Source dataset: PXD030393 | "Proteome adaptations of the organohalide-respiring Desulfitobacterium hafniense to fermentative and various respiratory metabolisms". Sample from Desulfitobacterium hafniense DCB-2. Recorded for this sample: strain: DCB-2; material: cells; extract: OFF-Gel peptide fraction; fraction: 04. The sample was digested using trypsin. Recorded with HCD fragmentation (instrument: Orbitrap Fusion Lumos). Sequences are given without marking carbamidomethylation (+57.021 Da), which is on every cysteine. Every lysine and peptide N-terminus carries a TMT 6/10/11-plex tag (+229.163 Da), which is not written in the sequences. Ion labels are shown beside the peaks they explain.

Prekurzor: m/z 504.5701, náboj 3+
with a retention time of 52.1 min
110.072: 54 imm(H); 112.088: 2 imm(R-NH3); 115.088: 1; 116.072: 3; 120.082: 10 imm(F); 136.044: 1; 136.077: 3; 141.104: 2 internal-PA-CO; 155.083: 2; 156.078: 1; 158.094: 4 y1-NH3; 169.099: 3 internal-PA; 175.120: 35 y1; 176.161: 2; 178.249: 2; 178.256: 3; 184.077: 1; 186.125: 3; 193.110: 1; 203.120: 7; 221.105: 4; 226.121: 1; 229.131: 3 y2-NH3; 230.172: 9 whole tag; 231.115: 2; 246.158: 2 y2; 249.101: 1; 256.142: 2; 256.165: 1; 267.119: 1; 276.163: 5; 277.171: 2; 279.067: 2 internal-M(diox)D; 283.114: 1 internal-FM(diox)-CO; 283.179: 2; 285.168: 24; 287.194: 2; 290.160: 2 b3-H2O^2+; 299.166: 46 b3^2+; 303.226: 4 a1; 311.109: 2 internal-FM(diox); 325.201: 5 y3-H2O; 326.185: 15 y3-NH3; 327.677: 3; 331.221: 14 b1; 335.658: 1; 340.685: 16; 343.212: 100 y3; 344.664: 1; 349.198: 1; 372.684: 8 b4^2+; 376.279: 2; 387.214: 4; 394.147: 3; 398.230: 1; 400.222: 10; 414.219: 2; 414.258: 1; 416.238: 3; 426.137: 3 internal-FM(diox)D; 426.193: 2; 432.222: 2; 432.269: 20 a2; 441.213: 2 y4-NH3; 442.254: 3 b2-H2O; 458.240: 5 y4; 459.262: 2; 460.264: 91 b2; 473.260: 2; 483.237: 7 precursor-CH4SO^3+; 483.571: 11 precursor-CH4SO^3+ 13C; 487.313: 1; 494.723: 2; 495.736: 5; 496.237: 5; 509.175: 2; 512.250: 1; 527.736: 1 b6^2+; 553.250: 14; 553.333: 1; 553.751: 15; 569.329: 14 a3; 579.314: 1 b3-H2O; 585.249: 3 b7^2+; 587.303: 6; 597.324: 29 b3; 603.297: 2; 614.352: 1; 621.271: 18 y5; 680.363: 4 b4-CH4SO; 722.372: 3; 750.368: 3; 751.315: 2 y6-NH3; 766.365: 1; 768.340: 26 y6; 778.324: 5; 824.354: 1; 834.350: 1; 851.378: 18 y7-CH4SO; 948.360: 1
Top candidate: TEHM(ox)FM(diox)DPAR
Confidence in the match: 90%
Modifications: oxidation on M4 and dioxidation on M6; Chemical formula: C60[13C]4H99N16[15N]O21S2; Theoretical neutral mass: 1510.6747 Da; Precursor mass error: +9.1 ppm; Backbone bonds with an ion: 9 of 9; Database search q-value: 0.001; Protein match: Pyruvate, phosphate dikinase (Dhaf_4251, B8FUI7); Organism: Desulfitobacterium hafniense